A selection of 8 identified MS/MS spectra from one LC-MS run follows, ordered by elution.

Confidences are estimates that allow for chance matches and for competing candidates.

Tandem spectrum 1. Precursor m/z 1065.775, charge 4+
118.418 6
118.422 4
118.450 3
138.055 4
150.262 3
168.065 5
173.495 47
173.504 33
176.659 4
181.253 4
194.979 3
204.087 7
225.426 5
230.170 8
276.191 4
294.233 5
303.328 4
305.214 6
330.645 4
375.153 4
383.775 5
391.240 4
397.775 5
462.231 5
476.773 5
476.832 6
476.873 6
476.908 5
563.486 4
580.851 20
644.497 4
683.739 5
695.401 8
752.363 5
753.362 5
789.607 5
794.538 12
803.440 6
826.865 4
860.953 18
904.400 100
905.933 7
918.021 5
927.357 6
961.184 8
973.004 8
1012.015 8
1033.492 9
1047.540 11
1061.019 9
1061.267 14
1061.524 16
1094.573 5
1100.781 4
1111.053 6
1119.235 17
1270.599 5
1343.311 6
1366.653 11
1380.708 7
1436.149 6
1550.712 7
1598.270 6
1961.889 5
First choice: [+304.2071]-GK[+304.2071]PGPDTQSEDIEEEEVK[+304.2071]EETDPSEEESAR via the M+1 peak, probability 90%
Modified residues: a TMTpro tag on the N-terminus, a TMTpro tag on K2 and a TMTpro tag on K18
Calculated monoisotopic mass: 4258.0706 Da
Observed mass: 4259.071 Da (M+1 peak)
Peak annotations:
118.418 6 none
118.422 4 none
118.450 3 none
138.055 4 none
150.262 3 none
168.065 5 none
173.495 47 none
173.504 33 none
176.659 4 none
181.253 4 none
194.979 3 none
204.087 7 none
225.426 5 none
230.170 8 none
276.191 4 none
294.233 5 none
303.328 4 none
305.214 6 cleaved tag
330.645 4 none
375.153 4 none
383.775 5 none
391.240 4 none
397.775 5 b2(2+)
462.231 5 y4
476.773 5 none
476.832 6 none
476.873 6 none
476.908 5 none
563.486 4 none
580.851 20 b6(2+)
644.497 4 none
683.739 5 none
695.401 8 b8(2+)
752.363 5 none
753.362 5 none
789.607 5 none
794.538 12 b2
803.440 6 b10(2+)
826.865 4 none
860.953 18 b11(2+)
904.400 100 y8
905.933 7 y13(2+)
918.021 5 none
927.357 6 none
961.184 8 b18(3+)
973.004 8 b13-H2O(2+)
1012.015 8 none
1033.492 9 none
1047.540 11 none
1061.019 9 precursor-H2O(4+)
1061.267 14 precursor-NH3(4+)
1061.524 16 precursor-NH3(4+)+i
1094.573 5 none
1100.781 4 none
1111.053 6 b15(2+)
1119.235 17 b22(3+)
1270.599 5 none
1343.311 6 none
1366.653 11 none
1380.708 7 none
1436.149 6 none
1550.712 7 none
1598.270 6 none
1961.889 5 none

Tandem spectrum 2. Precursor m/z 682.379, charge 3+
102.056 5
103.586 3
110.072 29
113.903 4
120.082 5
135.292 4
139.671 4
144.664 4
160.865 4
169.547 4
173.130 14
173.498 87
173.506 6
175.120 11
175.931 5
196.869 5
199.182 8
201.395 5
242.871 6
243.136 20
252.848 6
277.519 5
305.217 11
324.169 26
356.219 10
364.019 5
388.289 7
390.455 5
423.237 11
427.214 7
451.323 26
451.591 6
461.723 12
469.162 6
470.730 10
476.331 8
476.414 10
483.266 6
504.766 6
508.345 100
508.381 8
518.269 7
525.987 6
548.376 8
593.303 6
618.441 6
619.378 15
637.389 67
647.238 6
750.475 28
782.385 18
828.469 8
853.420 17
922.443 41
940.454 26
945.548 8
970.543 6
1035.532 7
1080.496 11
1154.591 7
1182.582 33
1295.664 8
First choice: VSHVSTGGGASLELLEGK[+304.2071], probability 99%
Modified residues: a TMTpro tag on K18
Calculated monoisotopic mass: 2044.1125 Da
Observed mass: 2044.115 Da
Peak annotations:
102.056 5 immonium E
103.586 3 none
110.072 29 immonium H
113.903 4 none
120.082 5 none
135.292 4 none
139.671 4 none
144.664 4 none
160.865 4 none
169.547 4 none
173.130 14 none
173.498 87 none
173.506 6 none
175.120 11 none
175.931 5 none
196.869 5 none
199.182 8 none
201.395 5 none
242.871 6 none
243.136 20 internal-LE
252.848 6 none
277.519 5 none
305.217 11 cleaved tag
324.169 26 b3
356.219 10 internal-LEL
364.019 5 none
388.289 7 none
390.455 5 none
423.237 11 b4
427.214 7 b10(2+)
451.323 26 y1
451.591 6 none
461.723 12 b11-H2O(2+)
469.162 6 none
470.730 10 b11(2+)
476.331 8 none
476.414 10 none
483.266 6 none
504.766 6 none
508.345 100 y2
508.381 8 none
518.269 7 b12-H2O(2+)
525.987 6 none
548.376 8 none
593.303 6 b6-H2O
618.441 6 none
619.378 15 y3-H2O
637.389 67 y3
647.238 6 none
750.475 28 y4
782.385 18 b9
828.469 8 none
853.420 17 b10
922.443 41 b11-H2O
940.454 26 b11
945.548 8 none
970.543 6 none
1035.532 7 b12-H2O
1080.496 11 none
1154.591 7 a13
1182.582 33 b13
1295.664 8 b14

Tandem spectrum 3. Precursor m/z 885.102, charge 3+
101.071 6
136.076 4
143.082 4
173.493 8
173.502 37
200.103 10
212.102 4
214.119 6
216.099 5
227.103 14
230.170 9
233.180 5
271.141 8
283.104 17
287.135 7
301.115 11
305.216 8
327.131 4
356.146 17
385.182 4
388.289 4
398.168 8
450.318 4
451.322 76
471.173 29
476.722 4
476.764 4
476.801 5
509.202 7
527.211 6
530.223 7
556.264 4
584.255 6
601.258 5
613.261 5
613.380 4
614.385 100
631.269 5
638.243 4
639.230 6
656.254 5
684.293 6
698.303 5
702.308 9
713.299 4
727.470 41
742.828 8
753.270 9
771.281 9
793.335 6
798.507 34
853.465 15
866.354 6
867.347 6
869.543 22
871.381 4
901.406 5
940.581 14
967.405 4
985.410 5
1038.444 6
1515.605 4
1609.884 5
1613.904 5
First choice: EGNPEEDITADQTNAQAAALYK[+304.2071], probability 99%
Modified residues: a TMTpro tag on K22
Calculated monoisotopic mass: 2652.2840 Da
Observed mass: 2652.284 Da
Peak annotations:
101.071 6 immonium Q
136.076 4 immonium Y
143.082 4 internal-AA
173.493 8 none
173.502 37 none
200.103 10 internal-AQ
212.102 4 internal-NP
214.119 6 internal-AAA
216.099 5 internal-TN
227.103 14 internal-PE
230.170 9 none
233.180 5 none
271.141 8 internal-AQA
283.104 17 b3-H2O
287.135 7 internal-TNA
301.115 11 b3
305.216 8 cleaved tag
327.131 4 none
356.146 17 internal-PEE
385.182 4 internal-NAQA
388.289 4 none
398.168 8 b4
450.318 4 none
451.322 76 y1
471.173 29 internal-PEED
476.722 4 none
476.764 4 none
476.801 5 none
509.202 7 b5-H2O
527.211 6 b5
530.223 7 none
556.264 4 none
584.255 6 internal-PEEDI
601.258 5 none
613.261 5 none
613.380 4 none
614.385 100 y2
631.269 5 none
638.243 4 b6-H2O
639.230 6 b6-NH3
656.254 5 b6
684.293 6 none
698.303 5 none
702.308 9 none
713.299 4 none
727.470 41 y3
742.828 8 none
753.270 9 b7-H2O
771.281 9 b7
793.335 6 none
798.507 34 y4
853.465 15 none
866.354 6 b8-H2O
867.347 6 b8-NH3
869.543 22 y5
871.381 4 none
901.406 5 none
940.581 14 y6
967.405 4 b9-H2O
985.410 5 b9
1038.444 6 b10-H2O
1515.605 4 none
1609.884 5 none
1613.904 5 none

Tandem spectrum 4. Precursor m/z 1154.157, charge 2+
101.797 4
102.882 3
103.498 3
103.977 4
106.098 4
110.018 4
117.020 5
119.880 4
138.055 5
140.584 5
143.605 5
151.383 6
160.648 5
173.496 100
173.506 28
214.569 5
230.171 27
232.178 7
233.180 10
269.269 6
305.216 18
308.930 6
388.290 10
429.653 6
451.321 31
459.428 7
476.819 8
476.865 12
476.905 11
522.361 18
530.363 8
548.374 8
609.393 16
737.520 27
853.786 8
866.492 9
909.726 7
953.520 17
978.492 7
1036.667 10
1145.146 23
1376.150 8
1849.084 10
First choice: [+304.2071]-K[+304.2071]LGEMWSEQSAK[+304.2071] via the M+1 peak, probability 99%
Modified residues: a TMTpro tag on the N-terminus, a TMTpro tag on K1 and a TMTpro tag on K12
Calculated monoisotopic mass: 2305.2922 Da
Observed mass: 2306.299 Da (M+1 peak)
Peak annotations:
101.797 4 none
102.882 3 none
103.498 3 none
103.977 4 none
106.098 4 none
110.018 4 none
117.020 5 none
119.880 4 none
138.055 5 none
140.584 5 none
143.605 5 none
151.383 6 none
160.648 5 none
173.496 100 none
173.506 28 none
214.569 5 none
230.171 27 none
232.178 7 none
233.180 10 none
269.269 6 none
305.216 18 cleaved tag
308.930 6 none
388.290 10 none
429.653 6 none
451.321 31 y1
459.428 7 none
476.819 8 none
476.865 12 none
476.905 11 none
522.361 18 y2
530.363 8 none
548.374 8 none
609.393 16 y3
737.520 27 b1
853.786 8 none
866.492 9 y5
909.726 7 none
953.520 17 y6
978.492 7 none
1036.667 10 b4
1145.146 23 precursor-NH3(2+)
1376.150 8 none
1849.084 10 none

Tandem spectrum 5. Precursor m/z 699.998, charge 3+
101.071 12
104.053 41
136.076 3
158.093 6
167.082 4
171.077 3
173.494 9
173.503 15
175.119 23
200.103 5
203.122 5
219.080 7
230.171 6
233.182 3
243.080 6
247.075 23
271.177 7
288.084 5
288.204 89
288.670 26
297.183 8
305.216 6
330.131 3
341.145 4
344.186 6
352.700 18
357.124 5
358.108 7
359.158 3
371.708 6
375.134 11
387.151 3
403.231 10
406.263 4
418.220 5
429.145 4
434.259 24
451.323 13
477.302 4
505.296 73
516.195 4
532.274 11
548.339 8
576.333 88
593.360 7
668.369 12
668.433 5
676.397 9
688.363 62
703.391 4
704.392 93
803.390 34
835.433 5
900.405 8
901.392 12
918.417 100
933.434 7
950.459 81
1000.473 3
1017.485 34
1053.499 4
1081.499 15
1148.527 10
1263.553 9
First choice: [+304.2071]-EAAQMDMVN[+0.9840]DGVEDLR, probability 99%
Modified residues: a TMTpro tag on the N-terminus and deamidation on N9
Calculated monoisotopic mass: 2096.9679 Da
Observed mass: 2096.972 Da
Peak annotations:
101.071 12 immonium Q
104.053 41 immonium M
136.076 3 none
158.093 6 y1-NH3
167.082 4 none
171.077 3 none
173.494 9 none
173.503 15 none
175.119 23 y1
200.103 5 internal-AQ
203.122 5 none
219.080 7 internal-MD-CO
230.171 6 none
233.182 3 none
243.080 6 none
247.075 23 internal-MD
271.177 7 y2-NH3
288.084 5 internal-N[+0.9840]DG
288.204 89 y2
288.670 26 none
297.183 8 none
305.216 6 cleaved tag
330.131 3 internal-VN[+0.9840]D
341.145 4 none
344.186 6 none
352.700 18 none
357.124 5 none
358.108 7 none
359.158 3 none
371.708 6 none
375.134 11 internal-QMD
387.151 3 internal-VN[+0.9840]DG
403.231 10 y3
406.263 4 a1
418.220 5 none
429.145 4 none
434.259 24 b1
451.323 13 none
477.302 4 a2
505.296 73 b2
516.195 4 none
532.274 11 y4
548.339 8 a3
576.333 88 b3
593.360 7 none
668.369 12 none
668.433 5 none
676.397 9 a4
688.363 62 y6
703.391 4 none
704.392 93 b4
803.390 34 y7
835.433 5 b5
900.405 8 y8-H2O
901.392 12 y8-NH3
918.417 100 y8
933.434 7 b6-NH3
950.459 81 b6
1000.473 3 none
1017.485 34 y9
1053.499 4 a7
1081.499 15 b7
1148.527 10 y10
1263.553 9 y11

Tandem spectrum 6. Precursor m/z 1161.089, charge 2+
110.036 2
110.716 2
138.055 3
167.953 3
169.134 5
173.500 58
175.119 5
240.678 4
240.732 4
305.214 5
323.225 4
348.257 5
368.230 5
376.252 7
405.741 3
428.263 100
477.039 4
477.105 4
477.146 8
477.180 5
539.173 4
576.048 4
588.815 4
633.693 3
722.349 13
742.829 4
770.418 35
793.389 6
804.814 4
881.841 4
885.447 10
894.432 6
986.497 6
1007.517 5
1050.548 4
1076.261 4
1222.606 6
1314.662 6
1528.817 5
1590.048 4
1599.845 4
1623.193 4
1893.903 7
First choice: [+304.2071]-AC[+57.0215]ADATLSQITN[+0.9840]NIDPVGR, probability 98%
Modified residues: a TMTpro tag on the N-terminus, carbamidomethylation on C2 and deamidation on N12
Calculated monoisotopic mass: 2320.1654 Da
Observed mass: 2320.163 Da
Peak annotations:
110.036 2 none
110.716 2 none
138.055 3 none
167.953 3 none
169.134 5 none
173.500 58 none
175.119 5 y1
240.678 4 none
240.732 4 none
305.214 5 cleaved tag
323.225 4 none
348.257 5 a1
368.230 5 none
376.252 7 b1
405.741 3 none
428.263 100 y4
477.039 4 none
477.105 4 none
477.146 8 none
477.180 5 none
539.173 4 none
576.048 4 none
588.815 4 none
633.693 3 none
722.349 13 b4
742.829 4 none
770.418 35 y7
793.389 6 b5
804.814 4 none
881.841 4 none
885.447 10 y8
894.432 6 b6
986.497 6 y9
1007.517 5 b7
1050.548 4 none
1076.261 4 none
1222.606 6 b9
1314.662 6 y12
1528.817 5 y14
1590.048 4 none
1599.845 4 y15
1623.193 4 none
1893.903 7 b15

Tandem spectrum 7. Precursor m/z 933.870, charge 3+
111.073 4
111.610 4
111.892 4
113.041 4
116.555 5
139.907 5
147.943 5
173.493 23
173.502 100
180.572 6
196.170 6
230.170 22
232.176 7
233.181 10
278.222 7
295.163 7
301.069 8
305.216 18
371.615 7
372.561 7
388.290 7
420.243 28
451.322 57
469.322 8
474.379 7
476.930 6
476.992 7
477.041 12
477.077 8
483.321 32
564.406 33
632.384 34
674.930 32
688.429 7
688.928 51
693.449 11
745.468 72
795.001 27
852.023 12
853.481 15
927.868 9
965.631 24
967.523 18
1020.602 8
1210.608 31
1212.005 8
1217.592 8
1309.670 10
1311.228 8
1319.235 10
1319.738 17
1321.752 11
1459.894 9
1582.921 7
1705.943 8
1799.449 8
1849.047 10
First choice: [+304.2071]-DLK[+304.2071]PSNLLVNENC[+57.0215]ELK[+304.2071] via the M+1 peak, probability 99%
Modified residues: a TMTpro tag on the N-terminus, a TMTpro tag on K3, carbamidomethylation on C13 and a TMTpro tag on K16
Calculated monoisotopic mass: 2797.5830 Da
Observed mass: 2798.588 Da (M+1 peak)
Peak annotations:
111.073 4 none
111.610 4 none
111.892 4 none
113.041 4 none
116.555 5 none
139.907 5 none
147.943 5 none
173.493 23 none
173.502 100 none
180.572 6 none
196.170 6 none
230.170 22 none
232.176 7 none
233.181 10 none
278.222 7 none
295.163 7 none
301.069 8 none
305.216 18 cleaved tag
371.615 7 none
372.561 7 none
388.290 7 none
420.243 28 b1
451.322 57 y1
469.322 8 none
474.379 7 none
476.930 6 none
476.992 7 none
477.041 12 none
477.077 8 none
483.321 32 b3(2+)
564.406 33 y2
632.384 34 b6(2+)
674.930 32 none
688.429 7 none
688.928 51 b7(2+)
693.449 11 y3
745.468 72 b8(2+)
795.001 27 b9(2+)
852.023 12 b10(2+)
853.481 15 y4
927.868 9 precursor-NH3(3+)
965.631 24 b3
967.523 18 y5
1020.602 8 none
1210.608 31 y7
1212.005 8 none
1217.592 8 none
1309.670 10 y8
1311.228 8 none
1319.235 10 none
1319.738 17 none
1321.752 11 none
1459.894 9 none
1582.921 7 none
1705.943 8 none
1799.449 8 none
1849.047 10 none

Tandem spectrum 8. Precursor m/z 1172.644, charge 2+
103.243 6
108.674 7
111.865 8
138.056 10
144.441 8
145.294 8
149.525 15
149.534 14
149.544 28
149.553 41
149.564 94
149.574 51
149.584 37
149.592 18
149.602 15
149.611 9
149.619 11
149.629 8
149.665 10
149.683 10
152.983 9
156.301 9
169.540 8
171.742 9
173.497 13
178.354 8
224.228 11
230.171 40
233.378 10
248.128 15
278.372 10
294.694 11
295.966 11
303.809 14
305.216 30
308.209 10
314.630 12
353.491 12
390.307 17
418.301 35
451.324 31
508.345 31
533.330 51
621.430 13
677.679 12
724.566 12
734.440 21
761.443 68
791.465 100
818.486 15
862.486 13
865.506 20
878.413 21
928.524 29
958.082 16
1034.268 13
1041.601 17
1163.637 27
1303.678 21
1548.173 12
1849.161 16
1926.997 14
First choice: [+304.2071]-LDIDTPDIDIHGPEGK[+304.2071] via the M+1 peak, probability 99%
Modified residues: a TMTpro tag on the N-terminus and a TMTpro tag on K16
Calculated monoisotopic mass: 2342.2615 Da
Observed mass: 2343.273 Da (M+1 peak)
Peak annotations:
103.243 6 none
108.674 7 none
111.865 8 none
138.056 10 none
144.441 8 none
145.294 8 none
149.525 15 none
149.534 14 none
149.544 28 none
149.553 41 none
149.564 94 none
149.574 51 none
149.584 37 none
149.592 18 none
149.602 15 none
149.611 9 none
149.619 11 none
149.629 8 none
149.665 10 none
149.683 10 none
152.983 9 none
156.301 9 none
169.540 8 none
171.742 9 none
173.497 13 none
178.354 8 none
224.228 11 none
230.171 40 none
233.378 10 none
248.128 15 none
278.372 10 none
294.694 11 none
295.966 11 none
303.809 14 none
305.216 30 cleaved tag
308.209 10 none
314.630 12 none
353.491 12 none
390.307 17 a1
418.301 35 b1
451.324 31 y1
508.345 31 y2
533.330 51 b2
621.430 13 none
677.679 12 none
724.566 12 none
734.440 21 y4
761.443 68 b4
791.465 100 y5
818.486 15 none
862.486 13 b5
865.506 20 none
878.413 21 none
928.524 29 y6
958.082 16 none
1034.268 13 none
1041.601 17 y7
1163.637 27 precursor-NH3(2+)
1303.678 21 none
1548.173 12 none
1849.161 16 none
1926.997 14 none

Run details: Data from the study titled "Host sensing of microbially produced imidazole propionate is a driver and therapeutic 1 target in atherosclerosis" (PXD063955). Sample species: Mus musculus. Protease: trypsin. Acquisition: HCD on Orbitrap Fusion.